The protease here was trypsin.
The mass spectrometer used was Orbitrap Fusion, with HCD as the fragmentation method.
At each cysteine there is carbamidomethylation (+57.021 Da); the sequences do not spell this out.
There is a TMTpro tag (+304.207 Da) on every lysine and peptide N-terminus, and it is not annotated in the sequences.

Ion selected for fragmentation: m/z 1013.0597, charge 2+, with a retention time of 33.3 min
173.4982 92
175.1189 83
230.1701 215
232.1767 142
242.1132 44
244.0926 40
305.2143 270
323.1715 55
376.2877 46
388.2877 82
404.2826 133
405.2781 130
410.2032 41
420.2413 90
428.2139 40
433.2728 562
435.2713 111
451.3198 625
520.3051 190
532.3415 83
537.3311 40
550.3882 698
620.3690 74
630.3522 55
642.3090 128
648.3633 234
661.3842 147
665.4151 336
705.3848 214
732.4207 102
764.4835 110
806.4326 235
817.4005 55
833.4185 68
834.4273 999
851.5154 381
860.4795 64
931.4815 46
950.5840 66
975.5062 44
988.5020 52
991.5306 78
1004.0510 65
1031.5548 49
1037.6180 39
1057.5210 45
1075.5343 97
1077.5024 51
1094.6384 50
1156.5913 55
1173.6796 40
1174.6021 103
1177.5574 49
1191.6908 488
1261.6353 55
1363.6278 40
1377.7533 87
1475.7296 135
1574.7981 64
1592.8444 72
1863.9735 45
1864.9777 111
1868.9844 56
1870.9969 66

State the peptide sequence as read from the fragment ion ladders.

The precursor ion at m/z 1013.0597 carries charge 2+, so its neutral mass is 2024.105 Da.

Start at 19.018 (water plus a proton) and follow the y series from the C-terminus:
y1 451.3198: +432.3020 = K(+304.21)
y2 550.3882: +99.0684 = V
y3 665.4151: +115.0269 = D
y4 764.4835: +99.0684 = V
y5 851.5154: +87.0319 = S
y6 950.5840: +99.0686 = V
y7 1037.6180: +87.0340 = S
y8 1094.6384: +57.0204 = G
y9 1191.6908: +97.0524 = P
y(n) 1377.7533: +186.0625 = a gap that may be W, or A + D, or E + G (this step gives no order)
y(n) 1592.8444: +215.0911 = a gap that may be N + T, or Q + S (this step gives no order)
Taking the last y ion from MH+ leaves 432.27 = Q with the terminal +304.21

b ladder, starting at 1.007 for a proton, read from the N-terminus:
b1 433.2728: +432.2655 = Q with the terminal +304.21
b2 520.3051: +87.0323 = S
b3 648.3633: +128.0582 = Q
b4 705.3848: +57.0215 = G
b5 834.4273: +129.0425 = E
b6 931.4815: +97.0542 = P
b7 988.5020: +57.0205 = G
b8 1075.5343: +87.0323 = S
b9 1174.6021: +99.0678 = V
b10 1261.6353: +87.0332 = S
b12 1475.7296: +214.0943 = a gap that may be D + V (this step gives no order)
b13 1574.7981: +99.0685 = V
Difference between MH+ less water and the last b ion: 432.30 = K(+304.21)

So the match is QSQGEPGSVSVDVK, and its mass works out to 2024.104 Da.

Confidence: almost certain, 99%
Labelled peaks: b5 = 834.4273; y2 = 550.3882; y1 = 451.3198; b1 = 433.2728; y9 = 1191.6908; y5 = 851.5154; y3 = 665.4151; intact tag = 305.2143; a5 = 806.4326; b3 = 648.3633; b4 = 705.3848; b2 = 520.3051; b12 = 1475.7296; a1 = 405.2781; y4 = 764.4835; b9 = 1174.6021; b8 = 1075.5343; y11 = 1377.7533; a3 = 620.3690; y13 = 1592.8444; y6 = 950.5840; precursor-18^2 = 1004.0510; b13 = 1574.7981; b5-17 = 817.4005; b10 = 1261.6353; b3-18 = 630.3522; b9-18 = 1156.5913; b7 = 988.5020; y8 = 1094.6384; b6 = 931.4815; b8-18 = 1057.5210; int. PGS = 242.1132; y9-18 = 1173.6796; int. PGSVS = 428.2139; y7 = 1037.6180